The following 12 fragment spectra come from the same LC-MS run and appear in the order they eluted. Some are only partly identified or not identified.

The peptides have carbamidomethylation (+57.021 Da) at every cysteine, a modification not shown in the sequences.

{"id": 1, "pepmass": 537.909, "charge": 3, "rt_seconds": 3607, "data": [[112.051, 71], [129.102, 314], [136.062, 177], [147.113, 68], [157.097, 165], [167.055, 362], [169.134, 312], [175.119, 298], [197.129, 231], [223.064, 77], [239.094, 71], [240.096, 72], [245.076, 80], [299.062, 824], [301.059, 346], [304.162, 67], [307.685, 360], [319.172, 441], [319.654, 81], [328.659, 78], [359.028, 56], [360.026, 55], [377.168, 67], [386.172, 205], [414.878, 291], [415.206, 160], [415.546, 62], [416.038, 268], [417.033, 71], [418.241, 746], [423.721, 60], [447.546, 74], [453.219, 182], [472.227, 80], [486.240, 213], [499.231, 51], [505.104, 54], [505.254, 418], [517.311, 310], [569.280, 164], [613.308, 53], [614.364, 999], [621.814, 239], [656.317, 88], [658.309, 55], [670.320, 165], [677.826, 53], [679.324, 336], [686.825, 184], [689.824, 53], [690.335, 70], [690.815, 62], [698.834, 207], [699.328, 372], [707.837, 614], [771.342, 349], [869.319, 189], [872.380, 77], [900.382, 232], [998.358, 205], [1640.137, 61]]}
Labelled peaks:
- 175.119: y1
- 319.172: y3
- 418.241: y4
- 517.311: y5
- 614.364: y6
- 307.685: y6(2+)
- 486.240: b4
- 869.319: b7
- 998.358: b8
- 569.280: b5-98
- 656.317: b6-98
- 328.659: b6-98(2+)
- 771.342: b7-98
- 386.172: b7-98(2+)
- 900.382: b8-98
- 670.320: b13-98(2+)
- 505.254: precursor-98(3+)
- 129.102: internal VG-28
- 157.097: internal VG
- 169.134: internal PV-28
- 197.129: internal PV
- 245.076: internal DE
Assignment: SRQNT[Phospho]SDEPVVGSR, 70% or SRQNTS[Phospho]DEPVVGSR, 20% or S[Phospho]RQNTSDEPVVGSR, 5%
Localization is not certain.

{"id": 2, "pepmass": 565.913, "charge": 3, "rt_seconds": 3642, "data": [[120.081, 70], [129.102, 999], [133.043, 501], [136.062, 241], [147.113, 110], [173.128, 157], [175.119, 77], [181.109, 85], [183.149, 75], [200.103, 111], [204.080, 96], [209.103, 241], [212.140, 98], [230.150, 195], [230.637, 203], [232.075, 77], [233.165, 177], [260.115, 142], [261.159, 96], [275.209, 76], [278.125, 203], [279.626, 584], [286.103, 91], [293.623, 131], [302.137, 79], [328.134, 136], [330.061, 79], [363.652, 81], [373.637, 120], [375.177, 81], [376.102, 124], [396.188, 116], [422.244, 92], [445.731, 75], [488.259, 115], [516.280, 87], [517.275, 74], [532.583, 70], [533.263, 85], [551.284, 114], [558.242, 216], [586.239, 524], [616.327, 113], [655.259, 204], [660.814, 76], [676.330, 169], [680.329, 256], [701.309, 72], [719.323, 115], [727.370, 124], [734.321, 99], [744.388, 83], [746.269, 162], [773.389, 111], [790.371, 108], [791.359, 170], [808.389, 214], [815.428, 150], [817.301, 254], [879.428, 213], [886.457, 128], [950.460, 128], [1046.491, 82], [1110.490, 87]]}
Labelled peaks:
- 147.113: y1
- 275.209: y2
- 422.244: y3
- 551.284: y4
- 680.329: y5
- 808.389: y6
- 879.428: y7
- 950.460: y8
- 1110.490: y9
- 660.814: y11(2+)
- 209.103: b2
- 376.102: b3
- 586.239: b5
- 293.623: b5(2+)
- 746.269: b6
- 373.637: b6(2+)
- 817.301: b7
- 129.102: y1-18
- 616.327: y5-64
- 744.388: y6-64
- 791.359: y6-17
- 396.188: y6-17(2+)
- 815.428: y7-64
- 886.457: y8-64
- 1046.491: y9-64
- 278.125: b3-98
- 375.177: b4-98
- 488.259: b5-98
- 719.323: b7-98
- 790.371: b8-98
- 181.109: a2
- 558.242: a5
- 133.043: immonium C(cam)
Assignment: HAS[Phospho]PICAAQEEM[Oxidation]KK, 99%
Elemental formula: C66H111N20O26PS2; Explained intensity: 61%

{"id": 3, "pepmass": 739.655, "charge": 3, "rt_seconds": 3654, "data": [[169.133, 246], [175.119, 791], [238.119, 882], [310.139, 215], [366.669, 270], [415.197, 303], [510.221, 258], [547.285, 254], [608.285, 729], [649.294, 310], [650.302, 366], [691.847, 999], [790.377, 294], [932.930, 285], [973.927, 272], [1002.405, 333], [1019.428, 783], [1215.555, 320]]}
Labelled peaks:
- 175.119: y1
- 547.285: y4
- 790.377: y6
- 1019.428: y8
- 510.221: y8(2+)
- 1215.555: y10
- 608.285: y10(2+)
- 1002.405: b9
- 973.927: y17-98(2+)
- 649.294: internal PEGHVE
Assignment: ATT[Phospho]PEGHVEPVNDNEEKDR, 65% or AT[Phospho]TPEGHVEPVNDNEEKDR, 20%
Localization is not certain.

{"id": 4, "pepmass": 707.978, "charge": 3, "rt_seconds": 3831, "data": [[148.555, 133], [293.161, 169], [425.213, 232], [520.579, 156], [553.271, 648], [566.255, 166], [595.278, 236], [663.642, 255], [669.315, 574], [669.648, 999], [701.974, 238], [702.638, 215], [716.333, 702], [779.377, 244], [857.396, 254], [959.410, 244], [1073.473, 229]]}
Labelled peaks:
- 425.213: y3
- 553.271: y4
- 716.333: y5
- 959.410: y7
- 1073.473: y8
- 857.396: y14(2+)
- 701.974: precursor-18(3+)
Assignment: QIS[Phospho]PGKDDKNENYQYSR, 90%
Elemental formula: C86H133N26O35P; Explained intensity: 45%

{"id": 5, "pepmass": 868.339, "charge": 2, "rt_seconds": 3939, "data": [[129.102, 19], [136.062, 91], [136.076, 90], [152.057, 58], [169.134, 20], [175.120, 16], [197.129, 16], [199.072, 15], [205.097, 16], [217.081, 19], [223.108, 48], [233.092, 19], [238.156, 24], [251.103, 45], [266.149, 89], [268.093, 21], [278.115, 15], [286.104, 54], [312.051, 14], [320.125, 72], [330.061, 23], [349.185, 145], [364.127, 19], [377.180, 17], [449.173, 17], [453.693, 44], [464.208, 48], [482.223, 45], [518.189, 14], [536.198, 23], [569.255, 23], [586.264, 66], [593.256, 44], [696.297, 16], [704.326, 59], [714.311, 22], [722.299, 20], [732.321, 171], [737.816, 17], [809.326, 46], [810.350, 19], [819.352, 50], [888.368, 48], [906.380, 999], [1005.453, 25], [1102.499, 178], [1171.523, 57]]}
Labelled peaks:
- 175.120: y1
- 349.185: y3
- 464.208: y4
- 593.256: y5
- 722.299: y6
- 809.326: y7
- 906.380: y8
- 453.693: y8(2+)
- 1005.453: y9
- 1102.499: y10
- 251.103: b2
- 888.368: y8-18
- 1171.523: y11-98
- 586.264: y11-98(2+)
- 737.816: y14-98(2+)
- 233.092: b2-18
- 320.125: b3-18
- 449.173: b4-18
- 536.198: b5-98
- 732.321: b7-98
- 223.108: a2
- 819.352: precursor-98(2+)
- 169.134: internal PV-28
- 197.129: internal PV
- 199.072: internal SE-18
- 217.081: internal SE
- 364.127: internal S[Phospho]PV
- 136.076: immonium Y
Assignment: YSSES[Phospho]PVPSEEDSSR, 98%
Elemental formula: C67H103N18O34P; Explained intensity: 79%

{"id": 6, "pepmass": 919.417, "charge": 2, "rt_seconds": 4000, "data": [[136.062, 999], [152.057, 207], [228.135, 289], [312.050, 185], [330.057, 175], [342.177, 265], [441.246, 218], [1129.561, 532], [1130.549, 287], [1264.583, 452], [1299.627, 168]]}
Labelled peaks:
- 1129.561: y11
- 228.135: b2
- 342.177: b3
- 441.246: b4
- 1299.627: y13-98
Assignment: LNNVST[Phospho]PSGSLHTSESK, 70% or LNNVS[Phospho]TPSGSLHTSESK, 15%
Localization is not certain.

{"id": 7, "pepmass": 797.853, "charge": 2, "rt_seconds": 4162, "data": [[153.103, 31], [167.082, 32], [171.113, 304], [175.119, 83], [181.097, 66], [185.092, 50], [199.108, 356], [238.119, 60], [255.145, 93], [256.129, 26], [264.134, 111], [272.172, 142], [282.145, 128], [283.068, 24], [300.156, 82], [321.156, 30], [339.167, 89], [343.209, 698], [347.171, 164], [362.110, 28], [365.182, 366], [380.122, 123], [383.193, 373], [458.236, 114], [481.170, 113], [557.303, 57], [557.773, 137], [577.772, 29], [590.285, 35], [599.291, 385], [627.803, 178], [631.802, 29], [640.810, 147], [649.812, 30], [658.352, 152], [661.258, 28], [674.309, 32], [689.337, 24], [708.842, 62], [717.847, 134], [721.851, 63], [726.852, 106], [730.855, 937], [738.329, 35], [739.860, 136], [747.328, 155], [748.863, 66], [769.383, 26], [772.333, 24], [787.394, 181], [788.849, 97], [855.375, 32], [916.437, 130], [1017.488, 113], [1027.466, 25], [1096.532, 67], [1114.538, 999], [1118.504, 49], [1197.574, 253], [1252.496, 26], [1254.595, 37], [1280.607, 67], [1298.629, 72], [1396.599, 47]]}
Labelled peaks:
- 175.119: y1
- 272.172: y2
- 343.209: y3
- 458.236: y4
- 557.303: y5
- 658.352: y6
- 787.394: y7
- 916.437: y8
- 1017.488: y9
- 1114.538: y10
- 557.773: y10(2+)
- 1396.599: y12
- 747.328: y13(2+)
- 199.108: b2
- 300.156: b3
- 481.170: b4
- 1252.496: b11
- 255.145: y2-17
- 769.383: y7-18
- 1096.532: y10-18
- 1197.574: y11-98
- 599.291: y11-98(2+)
- 1298.629: y12-98
- 649.812: y12-98(2+)
- 738.329: y13-18(2+)
- 181.097: b2-18
- 282.145: b3-18
- 383.193: b4-98
- 661.258: b6-18
- 171.113: a2
- 748.863: precursor-98(2+)
- 788.849: precursor-18(2+)
- 283.068: internal TT[Phospho]
- 362.110: internal PTT[Phospho]-18
- 380.122: internal PTT[Phospho]
Assignment: TPTT[Phospho]PTEETVDAPR, 98%
Elemental formula: C63H104N17O29P; Explained intensity: 65%

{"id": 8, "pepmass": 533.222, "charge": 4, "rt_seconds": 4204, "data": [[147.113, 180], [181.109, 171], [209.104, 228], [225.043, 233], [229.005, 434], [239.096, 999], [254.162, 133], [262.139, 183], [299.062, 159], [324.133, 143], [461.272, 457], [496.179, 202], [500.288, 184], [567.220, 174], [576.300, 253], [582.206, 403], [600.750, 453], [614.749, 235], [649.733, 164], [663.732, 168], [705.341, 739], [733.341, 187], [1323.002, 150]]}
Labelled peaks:
- 147.113: y1
- 262.139: y2
- 461.272: y4
- 576.300: y5
- 705.341: y6
- 209.104: b2
- 324.133: b3
- 496.179: b5
- 567.220: b6
- 582.206: b11(2+)
- 663.732: b12(2+)
- 733.341: y13-98(2+)
- 614.749: b12-98(2+)
- 181.109: a2
Assignment: HADDGADS[Phospho]AKDYVEDAKDK, 99%
Elemental formula: C84H129N24O39P; Explained intensity: 56%

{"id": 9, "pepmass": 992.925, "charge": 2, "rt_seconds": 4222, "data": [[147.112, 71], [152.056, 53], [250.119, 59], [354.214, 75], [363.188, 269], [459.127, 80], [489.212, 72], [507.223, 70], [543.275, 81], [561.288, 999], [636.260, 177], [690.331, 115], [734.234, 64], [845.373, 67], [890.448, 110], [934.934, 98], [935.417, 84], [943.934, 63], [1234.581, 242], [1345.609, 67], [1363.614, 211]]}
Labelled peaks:
- 147.112: y1
- 363.188: y3
- 561.288: y5
- 690.331: y6
- 890.448: y8
- 1234.581: y11
- 1363.614: y12
- 543.275: y5-18
- 1345.609: y12-18
- 734.234: b6-17
- 943.934: precursor-98(2+)
Assignment: QS[Phospho]PTQESEQSLEPTSEK, 80% or QSPT[Phospho]QESEQSLEPTSEK, 10%
Localization is not certain.

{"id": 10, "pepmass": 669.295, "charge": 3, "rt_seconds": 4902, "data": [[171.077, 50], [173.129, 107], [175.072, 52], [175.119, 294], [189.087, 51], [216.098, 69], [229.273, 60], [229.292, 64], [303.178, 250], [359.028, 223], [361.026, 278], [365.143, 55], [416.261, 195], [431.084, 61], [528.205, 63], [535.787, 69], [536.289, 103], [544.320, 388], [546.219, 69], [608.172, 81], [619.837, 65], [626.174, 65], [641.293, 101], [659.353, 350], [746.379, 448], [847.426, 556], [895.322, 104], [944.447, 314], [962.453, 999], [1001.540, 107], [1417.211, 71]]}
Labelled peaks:
- 175.119: y1
- 303.178: y2
- 416.261: y3
- 544.320: y4
- 659.353: y5
- 746.379: y6
- 847.426: y7
- 962.453: y8
- 216.098: b2
- 944.447: y8-18
- 546.219: b6-98
- 171.077: internal TS-18
- 175.072: internal SS
- 189.087: internal TS
Assignment: TNS[Phospho]SSSISSIDTSDQIQR, 20% or TNSS[Phospho]SSISSIDTSDQIQR, 20% or TNSSS[Phospho]SISSIDTSDQIQR, 15% or TNSSSS[Phospho]ISSIDTSDQIQR, 15%
Localization is not certain.

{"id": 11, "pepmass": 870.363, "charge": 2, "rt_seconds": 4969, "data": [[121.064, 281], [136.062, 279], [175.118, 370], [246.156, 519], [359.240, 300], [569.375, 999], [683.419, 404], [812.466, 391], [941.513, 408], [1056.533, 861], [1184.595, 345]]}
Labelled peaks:
- 175.118: y1
- 246.156: y2
- 359.240: y3
- 569.375: y5
- 683.419: y6
- 812.466: y7
- 941.513: y8
- 1056.533: y9
- 1184.595: y10
Assignment: SS[Phospho]DGEQDEENPILAR, 65% or S[Phospho]SDGEQDEENPILAR, 30%
Localization is not certain.

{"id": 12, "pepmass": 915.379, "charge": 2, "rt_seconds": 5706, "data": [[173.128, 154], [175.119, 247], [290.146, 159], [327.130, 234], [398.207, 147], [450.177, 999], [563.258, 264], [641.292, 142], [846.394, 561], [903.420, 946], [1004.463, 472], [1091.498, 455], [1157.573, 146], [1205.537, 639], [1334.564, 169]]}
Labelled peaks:
- 175.119: y1
- 290.146: y2
- 450.177: y3
- 563.258: y4
- 846.394: y6
- 903.420: y7
- 1004.463: y8
- 1091.498: y9
- 1205.537: y10
- 398.207: b4-98
- 641.292: b6-98
- 173.128: a2
Assignment: SIS[Phospho]QENSTGPWICDR, 60% or S[Phospho]ISQENSTGPWICDR, 35%
Localization is not certain.

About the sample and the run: Sample from Caenorhabditis elegans. The study asks how C. elegans encodes a learned salt concentration, and seeks neuronal targets of the kinase PKC-1. Neuron-specific proteins were biotinylated by pan-neuronal TurboID and enriched with streptavidin. Total and phosphopeptide profiles were then compared between pkc-1 loss-of-function mutants and worms expressing gain-of-function pkc-1 pan-neuronally, in triplicate. Young adult worms sonicated in PTS buffer; biotinylated proteins enriched on streptavidin agarose; reduced, alkylated, trypsin digested, detergent removed, C18 desalted. Sample details: material: whole animals, neuronal proteins labelled by TurboID; genotype: pkc-1(nj3) loss of function; pan-neuronal TurboID; time: young adult; extract: streptavidin-enriched proteins, phosphopeptides. The protease used was trypsin. Spectra from Q Exactive HF, fragmentation method HCD.